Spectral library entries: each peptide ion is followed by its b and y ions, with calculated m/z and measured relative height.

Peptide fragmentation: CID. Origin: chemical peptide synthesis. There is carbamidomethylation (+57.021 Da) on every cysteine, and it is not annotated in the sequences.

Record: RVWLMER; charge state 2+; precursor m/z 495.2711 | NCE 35
175.1190	47	y1
256.1768	3	b2
274.6467	1	y4^2+
278.1737	1	b4^2+
304.1616	3	y2
343.6940	1	b5^2+
408.2153	1	b6^2+
417.2206	1	y6^2+
435.2020	6	y3
442.2561	9	b3
548.2861	8	y4
555.3401	26	b4
686.3807	47	b5
734.3654	42	y5
815.4233	100	b6
833.4338	52	y6

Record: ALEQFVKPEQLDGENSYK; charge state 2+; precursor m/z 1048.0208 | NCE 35
310.1761	1	y2
314.1711	1	b3
397.2082	2	y3
442.2296	3	b4
511.2511	5	y4
527.2460	1	y9^2+
589.2980	9	b5
640.2937	2	y5
642.3533	1	b11^2+
688.3665	15	b6
697.3151	35	y6
704.3412	1	y12^2+
728.3776	1	b13^2+
753.8754	1	y13^2+
812.3421	7	y7
816.4614	2	b7
827.4096	4	y14^2+
849.9203	1	b15^2+
891.4388	8	y15^2+
893.4363	2	b16^2+
913.5142	1	b8
925.4261	6	y8
955.9601	8	y16^2+
974.9680	1	b17^2+
1012.5022	2	y17^2+
1053.4847	1	y9
1170.6154	2	b10
1182.5273	3	y10
1279.5801	100	y11
1283.6995	4	b11
1398.7263	28	b12
1407.6750	33	y12
1455.7478	1	b13
1506.7434	12	y13
1584.7904	4	b14
1653.8119	4	y14
1698.8334	2	b15
1781.8705	1	y15
1785.8654	2	b16
1910.9131	1	y16
1948.9287	1	b17

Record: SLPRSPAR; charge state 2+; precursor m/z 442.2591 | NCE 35
175.1190	56	y1
201.1234	15	b2
215.6241	1	y4^2+
246.1561	1	y2
271.1583	1	b5^2+
293.6746	3	y5^2+
342.2010	100	y6^2+
343.2088	16	y3
355.2032	2	b7^2+
398.7430	9	y7^2+
430.2408	48	y4
454.2773	12	b4
541.3093	11	b5
586.3420	1	y5
638.3621	3	b6
683.3947	16	y6
709.3992	87	b7
796.4788	1	y7

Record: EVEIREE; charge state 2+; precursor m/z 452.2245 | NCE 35
148.0604	6	y1
229.1183	5	b2
273.6477	1	y4^2+
277.1030	6	y2
338.1690	15	y5^2+
358.1609	2	b3
387.7032	1	y6^2+
433.2041	100	y3
471.2449	1	b4
546.2882	25	y4
627.3461	1	b5
675.3308	19	y5
756.3887	1	b6
774.3992	1	y6

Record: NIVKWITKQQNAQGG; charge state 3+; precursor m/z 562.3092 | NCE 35
228.1343	7	b2
228.1525	7	b4^2+
261.1194	3	y3
321.1921	1	b5^2+
327.2027	2	b3
332.1565	1	y4
415.7094	2	y8^2+
428.2580	2	b7^2+
446.1994	3	y5
455.2976	2	b4
466.2332	3	y9^2+
492.3055	3	b8^2+
522.7753	2	y10^2+
556.3348	1	b9^2+
574.2579	1	y6
615.8149	1	y11^2+
620.3641	10	b10^2+
641.3770	1	b5
677.3855	9	b11^2+
679.8624	4	y12^2+
702.3165	2	y7
712.9041	23	b12^2+
729.3966	58	y13^2+
754.4610	3	b6
776.9333	100	b13^2+
785.9387	1	y14^2+
805.4441	3	b14^2+
830.4115	1	y8
855.5087	1	b7
931.4592	1	y9
983.6036	1	b8
1111.6622	1	b9
1424.8009	1	b12

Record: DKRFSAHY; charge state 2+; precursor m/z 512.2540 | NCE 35
182.0812	2	y1
239.1082	1	y4^2+
244.1292	1	b2
274.1530	1	b4^2+
312.6425	1	y5^2+
317.6690	1	b5^2+
319.1401	5	y2
353.1876	1	b6^2+
390.1772	3	y3
390.6930	3	y6^2+
400.2303	2	b3
421.7170	81	b7^2+
454.7405	100	y7^2+
477.2092	2	y4
547.2987	1	b4
624.2776	2	y5
634.3307	2	b5
705.3679	9	b6
780.3787	2	y6
842.4268	3	b7
908.4737	1	y7

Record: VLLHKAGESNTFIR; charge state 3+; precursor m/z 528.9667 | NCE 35
175.1190	1	y1
213.1598	9	b2
232.1550	1	b4^2+
288.2030	1	y2
325.6847	1	y5^2+
326.2438	2	b3
331.7210	1	b6^2+
360.2318	2	b7^2+
369.2007	1	y6^2+
424.7531	1	b8^2+
433.7220	1	y7^2+
435.2714	6	y3
462.2327	1	y8^2+
463.3027	2	b4
468.2691	1	b9^2+
536.3191	4	y4
561.7988	6	y10^2+
575.8144	2	b11^2+
591.3977	1	b5
630.3282	25	y11^2+
649.3486	1	b12^2+
650.3621	2	y5
662.4348	1	b6
686.8702	100	y12^2+
705.8906	1	b13^2+
719.4563	1	b7
737.3940	4	y6
743.4122	8	y13^2+
848.4988	1	b8
866.4366	1	y7
923.4581	3	y8
994.4952	3	y9
1122.5902	2	y10

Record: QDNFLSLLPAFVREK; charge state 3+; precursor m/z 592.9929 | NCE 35
244.0928	5	b2
266.1661	1	y4^2+
276.1554	2	y2
339.7003	3	y5^2+
358.1357	3	b3
375.2189	3	y6^2+
423.7452	46	y7^2+
432.2565	1	y3
480.2873	20	y8^2+
505.2041	7	b4
531.3250	6	y4
580.3453	100	y10^2+
618.2882	3	b5
636.8873	88	y11^2+
678.3933	4	y5
710.4216	16	y12^2+
749.4304	4	y6
751.4117	5	b13^2+
767.4431	28	y13^2+
815.9330	7	b14^2+
818.4043	3	b7
824.9565	9	y14^2+
846.4832	26	y7
931.4883	2	b8
959.5673	2	y8
1028.5411	1	b9
1072.6514	1	y9
1099.5782	1	b10